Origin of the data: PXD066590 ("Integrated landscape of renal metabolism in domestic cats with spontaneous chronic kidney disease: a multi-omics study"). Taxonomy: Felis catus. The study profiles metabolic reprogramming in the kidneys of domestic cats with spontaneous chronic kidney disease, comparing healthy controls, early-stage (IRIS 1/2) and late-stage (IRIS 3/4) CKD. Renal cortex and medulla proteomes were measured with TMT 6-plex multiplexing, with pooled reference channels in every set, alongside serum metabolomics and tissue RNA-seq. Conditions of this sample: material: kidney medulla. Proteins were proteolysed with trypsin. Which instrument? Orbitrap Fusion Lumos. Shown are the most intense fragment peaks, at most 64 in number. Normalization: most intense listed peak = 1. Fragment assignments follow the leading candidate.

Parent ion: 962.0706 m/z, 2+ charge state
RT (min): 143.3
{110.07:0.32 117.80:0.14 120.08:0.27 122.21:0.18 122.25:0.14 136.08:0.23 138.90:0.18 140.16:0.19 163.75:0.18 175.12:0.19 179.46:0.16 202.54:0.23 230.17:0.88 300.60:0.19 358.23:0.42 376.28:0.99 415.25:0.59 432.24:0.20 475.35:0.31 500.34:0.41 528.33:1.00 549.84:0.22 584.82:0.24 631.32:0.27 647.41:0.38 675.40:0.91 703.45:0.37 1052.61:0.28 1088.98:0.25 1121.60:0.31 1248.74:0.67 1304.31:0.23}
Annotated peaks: 376.28: y1 +K[TMT6plex], 475.35: y2 +V, 703.45: y4 +EV, 1052.61: y7 +SYV, 1248.74: y9 +PV, 358.23: b1 +[TMT6plex]-Q, 415.25: b2 +G, 528.33: b3 +I, 675.40: b4 +F, 500.34: a3, 647.41: a4, 120.08: immonium F, 136.08: immonium Y, 230.17: tag ion
Peptide: [TMT6plex]-QGIFPVSYVEVVK[TMT6plex]
Probability: 99%
Elemental formula: C86[13C]8H149N17[15N]2O23
Monoisotopic mass: 1922.1283 Da
Precursor mass error: -0.8 ppm
Bond coverage: 8 of 12
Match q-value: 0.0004
Source protein: Sorbin and SH3 domain containing 2 (SORBS2, A0ABI7X4B2)
Location: 1389-1401
Taxon: Felis catus
Order not fixed by the main ion series: P5-V6, S7-V9, E10-V11